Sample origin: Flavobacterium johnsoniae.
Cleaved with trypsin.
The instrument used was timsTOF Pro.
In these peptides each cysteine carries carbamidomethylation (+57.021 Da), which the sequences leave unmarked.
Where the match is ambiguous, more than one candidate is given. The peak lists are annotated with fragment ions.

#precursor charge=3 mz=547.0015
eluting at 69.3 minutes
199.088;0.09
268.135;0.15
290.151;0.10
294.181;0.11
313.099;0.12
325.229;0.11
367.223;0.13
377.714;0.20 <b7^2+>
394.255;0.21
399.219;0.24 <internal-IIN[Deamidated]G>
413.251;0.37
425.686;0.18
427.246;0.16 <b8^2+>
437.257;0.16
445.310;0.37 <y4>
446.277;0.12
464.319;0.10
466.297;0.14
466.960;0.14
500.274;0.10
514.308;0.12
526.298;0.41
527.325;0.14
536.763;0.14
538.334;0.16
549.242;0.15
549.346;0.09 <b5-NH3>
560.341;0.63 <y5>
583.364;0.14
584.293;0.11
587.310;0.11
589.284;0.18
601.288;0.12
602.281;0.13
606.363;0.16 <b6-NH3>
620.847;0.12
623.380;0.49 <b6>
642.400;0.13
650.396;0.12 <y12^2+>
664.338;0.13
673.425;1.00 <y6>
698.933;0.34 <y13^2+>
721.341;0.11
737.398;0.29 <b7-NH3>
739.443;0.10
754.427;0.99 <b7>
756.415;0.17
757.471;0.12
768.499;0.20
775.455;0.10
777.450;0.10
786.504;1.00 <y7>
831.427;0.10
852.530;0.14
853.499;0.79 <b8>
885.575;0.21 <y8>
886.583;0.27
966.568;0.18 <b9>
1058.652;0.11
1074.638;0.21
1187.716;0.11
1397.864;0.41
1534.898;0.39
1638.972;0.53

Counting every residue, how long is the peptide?
15 residues long.

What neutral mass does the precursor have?
Result 1637.983 Da; calc: (m/z − 1.00728) × 3.

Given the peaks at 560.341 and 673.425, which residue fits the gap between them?
They sit 113.084 apart, and that matches leucine or isoleucine (L/I) (residue mass 113.084).

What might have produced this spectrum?
NKPILGMVIIN[Deamidated]GLKK - almost certain, 98%

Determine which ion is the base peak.
Assignment for m/z 786.504: y7, i.e. the last 7 residues (IINGLKK), charge 1+.